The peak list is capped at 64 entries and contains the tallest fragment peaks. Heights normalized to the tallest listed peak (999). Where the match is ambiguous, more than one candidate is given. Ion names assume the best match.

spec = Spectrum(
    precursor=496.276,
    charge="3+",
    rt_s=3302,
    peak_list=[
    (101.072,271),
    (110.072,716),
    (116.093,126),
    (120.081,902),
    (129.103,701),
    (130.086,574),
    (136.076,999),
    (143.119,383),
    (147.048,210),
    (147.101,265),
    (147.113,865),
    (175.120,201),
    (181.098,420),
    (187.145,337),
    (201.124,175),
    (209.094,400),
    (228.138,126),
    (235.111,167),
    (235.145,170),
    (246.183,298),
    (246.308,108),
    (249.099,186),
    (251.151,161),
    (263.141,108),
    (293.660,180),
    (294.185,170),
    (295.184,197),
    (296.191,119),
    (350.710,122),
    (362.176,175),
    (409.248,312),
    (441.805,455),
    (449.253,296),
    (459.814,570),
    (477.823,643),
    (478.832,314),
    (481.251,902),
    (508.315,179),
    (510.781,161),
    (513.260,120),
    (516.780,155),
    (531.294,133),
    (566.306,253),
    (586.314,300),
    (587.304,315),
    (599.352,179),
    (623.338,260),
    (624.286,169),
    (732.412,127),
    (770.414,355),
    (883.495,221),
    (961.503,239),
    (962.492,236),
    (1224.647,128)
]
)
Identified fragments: y1 +K (147.11) | y2 +V (246.18) | y3 +Y (409.25) | y4 +V (508.32) | y5 +D (623.34) | y6 +F (770.41) | y7 +L (883.50) | y8++ +H (510.78) | y1-H2O (129.10) | y1-NH3 (130.09) | y9-NH3++ (566.31) | b2-NH3 (209.09) | b4-H2O (449.25) | b5-H2O (586.31) | b5-NH3 (587.30) | b5-H2O++ (293.66) | b8-H2O (961.50) | b8-H2O++ (481.25) | a1 (101.07) | int(VY-CO) (235.15) | int(HL) (251.15) | int(VY) (263.14) | int(FDV) (362.18) | imm H (110.07) | imm F (120.08) | imm Y (136.08)
Peptide call: QPIQHLFDVYVK (confidence 0.99)
Modified residues: none
Elemental formula: C71H107N17O18
Theoretical neutral mass: 1485.7980 Da
Matched intensity: 61%
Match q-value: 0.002
Source protein: Arginine--tRNA ligase, mitochondrial (MSR1, P38714)
Residues: 251-262
Neutral mass: 1485.806 Da
Order not fixed by the main ion series: Q1-Q4

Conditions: The sample originates from Saccharomyces cerevisiae. Percoll-gradient purified mitochondria from YPGlyA-grown cells, guanidine lysis, acetone precipitation, tryptic digestion; Evosep One with Orbitrap Exploris 480, DDA positive mode; searches include phosphoadenosine (HKSTY) and phosphorylation variable modifications. Sample details: material: mitochondria; genotype: fmp40 deletion; method: Orbitrap Exploris 480, DDA positive mode. Proteins were proteolysed with trypsin. Fragmentation method: HCD.